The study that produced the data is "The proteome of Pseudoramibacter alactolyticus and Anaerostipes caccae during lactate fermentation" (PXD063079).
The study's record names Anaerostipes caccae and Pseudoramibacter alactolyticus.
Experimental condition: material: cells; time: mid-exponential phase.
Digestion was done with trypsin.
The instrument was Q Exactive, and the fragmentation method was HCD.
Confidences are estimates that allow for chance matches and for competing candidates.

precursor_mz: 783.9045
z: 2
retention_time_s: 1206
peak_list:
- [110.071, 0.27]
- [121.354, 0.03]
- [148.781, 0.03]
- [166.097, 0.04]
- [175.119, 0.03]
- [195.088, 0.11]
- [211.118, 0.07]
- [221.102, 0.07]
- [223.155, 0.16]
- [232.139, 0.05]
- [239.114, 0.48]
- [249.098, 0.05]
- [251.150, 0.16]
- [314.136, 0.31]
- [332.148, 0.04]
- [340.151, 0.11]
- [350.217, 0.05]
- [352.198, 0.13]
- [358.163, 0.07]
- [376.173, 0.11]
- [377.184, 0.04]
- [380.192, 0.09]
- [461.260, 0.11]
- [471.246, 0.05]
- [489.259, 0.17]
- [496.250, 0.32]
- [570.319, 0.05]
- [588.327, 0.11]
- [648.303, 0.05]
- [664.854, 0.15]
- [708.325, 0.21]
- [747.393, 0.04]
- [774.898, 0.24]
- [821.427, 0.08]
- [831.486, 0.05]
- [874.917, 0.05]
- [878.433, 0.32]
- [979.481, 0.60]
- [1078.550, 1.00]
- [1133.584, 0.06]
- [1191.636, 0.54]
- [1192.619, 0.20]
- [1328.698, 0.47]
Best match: HTHIVTGLPDTYGR
Probability correct: 0.99
Other possibilities: none in contention
Modified residues: none | Formula: C69H107N21O21 | Calculated mass: 1565.7950 Da | Mass error: -0.4 ppm | Bond coverage: 10 of 13 | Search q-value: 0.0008 | Source protein: Formate acetyltransferase (pflB, E6MHQ6) | Position in protein: 158-171 | Precursor neutral mass: 1565.794 Da | Order taken from the database: H1-T2, P9-D10, T11-Y12
Matched peaks: 110.071: imm. H; 175.119: y1; 211.118: a2; 221.102: b2-H2O; 223.155: int. HI-CO; 232.139: y2; 239.114: b2; 251.150: int. HI; 314.136: int. PDT; 350.217: int. HIV; 352.198: int. THI; 358.163: b3-H2O; 376.173: b3; 461.260: a4; 471.246: b4-H2O; 489.259: b4; 496.250: y4; 570.319: b5-H2O; 588.327: b5; 664.854: y12²⁺; 708.325: y6; 774.898: precursor-H2O²⁺; 821.427: y7; 878.433: y8; 979.481: y9; 1078.550: y10; 1191.636: y11; 1328.698: y12